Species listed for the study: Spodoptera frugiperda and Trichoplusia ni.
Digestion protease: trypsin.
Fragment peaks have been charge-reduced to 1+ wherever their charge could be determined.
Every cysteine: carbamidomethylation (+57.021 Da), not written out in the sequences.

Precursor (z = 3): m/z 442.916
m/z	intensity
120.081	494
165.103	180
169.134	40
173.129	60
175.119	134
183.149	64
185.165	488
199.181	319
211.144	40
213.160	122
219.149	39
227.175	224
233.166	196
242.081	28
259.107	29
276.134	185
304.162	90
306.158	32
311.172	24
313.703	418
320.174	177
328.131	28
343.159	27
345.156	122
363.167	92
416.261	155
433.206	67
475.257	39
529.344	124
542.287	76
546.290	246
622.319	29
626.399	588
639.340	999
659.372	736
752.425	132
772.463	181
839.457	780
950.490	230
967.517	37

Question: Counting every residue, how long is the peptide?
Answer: 11 residues in total.

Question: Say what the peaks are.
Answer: 175.119 y1 +R; 306.158 y2 +M; 542.287 y4 +VH; 639.340 y5 +P; 320.174 y5^2+; 752.425 y6 +L; 839.457 y7 +S; 967.517 y8 +Q; 213.160 b2 +LV; 622.319 y5-NH3; 950.490 y8-NH3; 475.257 y8-H2O^2+; 185.165 a2; 183.149 internal LP-CO; 211.144 internal LP; 276.134 internal FQ; 345.156 internal FQS-H2O; 363.167 internal FQS; 120.081 F immonium

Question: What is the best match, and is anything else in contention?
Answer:
1. LVFQSLPVHMR	confident, 99%

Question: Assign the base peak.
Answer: Peak m/z 639.340 -> y5: the last 5 residues (PVHMR), charge 1+.